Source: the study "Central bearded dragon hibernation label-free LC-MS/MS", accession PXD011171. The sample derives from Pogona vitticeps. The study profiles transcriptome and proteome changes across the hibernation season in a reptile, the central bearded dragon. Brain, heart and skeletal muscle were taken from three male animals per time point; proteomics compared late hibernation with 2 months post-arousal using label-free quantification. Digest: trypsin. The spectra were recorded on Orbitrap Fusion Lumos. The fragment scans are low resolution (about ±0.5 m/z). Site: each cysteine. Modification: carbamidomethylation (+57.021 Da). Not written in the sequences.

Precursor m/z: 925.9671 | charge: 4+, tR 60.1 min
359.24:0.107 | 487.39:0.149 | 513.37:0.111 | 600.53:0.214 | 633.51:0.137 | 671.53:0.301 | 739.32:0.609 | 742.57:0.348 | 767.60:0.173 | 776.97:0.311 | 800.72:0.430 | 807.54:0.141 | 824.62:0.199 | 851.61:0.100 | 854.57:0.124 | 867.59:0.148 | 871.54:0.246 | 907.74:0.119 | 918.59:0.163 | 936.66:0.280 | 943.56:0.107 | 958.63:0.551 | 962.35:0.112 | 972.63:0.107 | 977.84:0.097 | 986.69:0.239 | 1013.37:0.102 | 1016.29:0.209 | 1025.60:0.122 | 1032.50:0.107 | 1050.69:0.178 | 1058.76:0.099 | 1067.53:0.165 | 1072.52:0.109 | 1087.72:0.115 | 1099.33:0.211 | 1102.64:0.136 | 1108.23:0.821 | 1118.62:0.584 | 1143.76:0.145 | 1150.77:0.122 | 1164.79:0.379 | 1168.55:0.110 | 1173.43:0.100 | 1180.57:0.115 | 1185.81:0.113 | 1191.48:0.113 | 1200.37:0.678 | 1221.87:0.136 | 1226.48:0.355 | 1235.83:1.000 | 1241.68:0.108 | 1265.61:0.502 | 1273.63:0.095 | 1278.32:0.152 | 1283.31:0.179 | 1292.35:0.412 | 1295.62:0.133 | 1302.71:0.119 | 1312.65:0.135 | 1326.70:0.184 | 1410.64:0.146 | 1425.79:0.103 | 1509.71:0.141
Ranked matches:
- LADDVDLERVANETHGHVGADLAALCSEAALQAIR: probable
Mods: only the fixed ones; Precursor mass error: +3.2 ppm; Backbone bonds with an ion: 13 of 34; Protein: vesicle-fusing ATPase (LOC110082643, A0ABM5FM00); Taxon: Pogona vitticeps; Measured neutral mass: 3699.839 Da
Identified fragments: 359.24 (y3) | 487.39 (y4) | 600.53 (y5) | 671.53 (y6) | 742.57 (y7) | 958.63 (y9) | 1118.62 (y10) | 1302.71 (y12) | 986.69 (b18^2) | 1050.69 (b20^2) | 1108.23 (b21^2) | 739.32 (b21^3) | 1164.79 (b22^2) | 776.97 (b22^3) | 1200.37 (b23^2) | 800.72 (b23^3) | 1235.83 (b24^2) | 1292.35 (b25^2) | 854.57 (y8-NH3) | 1099.33 (b21-H2O^2) | 1283.31 (b25-H2O^2) | 871.54 (b8 or y8)